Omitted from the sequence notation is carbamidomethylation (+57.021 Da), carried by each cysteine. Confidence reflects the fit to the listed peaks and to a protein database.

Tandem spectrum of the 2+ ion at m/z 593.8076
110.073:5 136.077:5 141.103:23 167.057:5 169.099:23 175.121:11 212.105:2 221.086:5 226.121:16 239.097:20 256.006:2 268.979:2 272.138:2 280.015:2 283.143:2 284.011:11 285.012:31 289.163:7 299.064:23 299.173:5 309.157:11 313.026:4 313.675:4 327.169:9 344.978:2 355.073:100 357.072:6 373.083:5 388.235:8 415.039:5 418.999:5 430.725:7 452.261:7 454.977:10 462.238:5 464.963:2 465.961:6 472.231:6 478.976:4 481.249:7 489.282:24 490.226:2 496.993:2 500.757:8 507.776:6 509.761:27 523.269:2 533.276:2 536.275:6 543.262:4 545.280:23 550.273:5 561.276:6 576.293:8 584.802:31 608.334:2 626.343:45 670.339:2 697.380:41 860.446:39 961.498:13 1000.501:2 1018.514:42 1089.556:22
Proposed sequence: PAGTYAHTVNR, 0.99
Formula: C51H79N17O16
Calculated monoisotopic mass: 1185.5891 Da
Precursor error: +9.7 ppm
Matched intensity: 62%
Precursor neutral mass: 1185.601 Da
Residues whose order the peaks leave open: none
Annotated peaks:
y1 +R: 175.121
y2 +N: 289.163
y3 +V: 388.235
y4 +T: 489.282
y5 +H: 626.343
y5 2+: 313.675
y6 +A: 697.380
y7 +Y: 860.446
y7 2+: 430.725
y8 +T: 961.498
y8 2+: 481.249
y9 +G: 1018.514
y9 2+: 509.761
y10 +A: 1089.556
y10 2+: 545.280
b2 +PA: 169.099
b3 +G: 226.121
b4 +T: 327.169
b6 +YA: 561.276
y2-NH3: 272.138
y5-H2O: 608.334
y9-H2O: 1000.501
y9-H2O 2+: 500.757
y10-H2O 2+: 536.275
b4-H2O: 309.157
b6-H2O: 543.262
a2: 141.103
a4: 299.173
a6: 533.276
parent-H2O 2+: 584.802
imm H: 110.073
imm Y: 136.077

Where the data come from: Source species: Homo sapiens. For these spectra the fragmentation method was HCD.